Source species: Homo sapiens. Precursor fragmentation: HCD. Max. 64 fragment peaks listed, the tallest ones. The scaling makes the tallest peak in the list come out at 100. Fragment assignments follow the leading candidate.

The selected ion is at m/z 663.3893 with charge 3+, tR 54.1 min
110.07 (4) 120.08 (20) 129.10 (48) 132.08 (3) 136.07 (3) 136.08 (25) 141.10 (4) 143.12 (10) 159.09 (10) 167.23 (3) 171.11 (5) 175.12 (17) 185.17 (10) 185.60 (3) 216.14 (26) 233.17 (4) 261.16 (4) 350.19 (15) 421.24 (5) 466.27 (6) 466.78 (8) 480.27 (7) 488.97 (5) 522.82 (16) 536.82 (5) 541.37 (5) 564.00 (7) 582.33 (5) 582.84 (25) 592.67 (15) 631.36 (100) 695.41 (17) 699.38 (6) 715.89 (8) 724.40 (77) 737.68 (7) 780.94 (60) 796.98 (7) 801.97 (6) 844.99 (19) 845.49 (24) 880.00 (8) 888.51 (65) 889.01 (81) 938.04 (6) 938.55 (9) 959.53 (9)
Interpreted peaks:
120.08 → F immonium
159.09 → W immonium
175.12 → y1
185.17 → a2
216.14 → int(SK)
536.82 → b9(2+)
541.37 → b5
582.84 → y9(2+)
592.67 → y14(3+)
631.36 → y10(2+)
715.89 → y11-17(2+)
724.40 → y11(2+)
780.94 → y12(2+)
844.99 → y13(2+)
845.49 → y13(2+) 13C
880.00 → y14-17(2+)
888.51 → y14(2+)
889.01 → y14(2+) 13C
938.04 → y15(2+)
Rank 1: IVSKLWPTFFERPLVR 99%
Monoisotopic mass: 1987.1407 Da
Share of listed intensity explained: 70%
Bond coverage: 9 of 15
Species: Homo sapiens
Observed mass: 1987.146 Da
Residues whose order the peaks leave open: T8-F9, F10-V15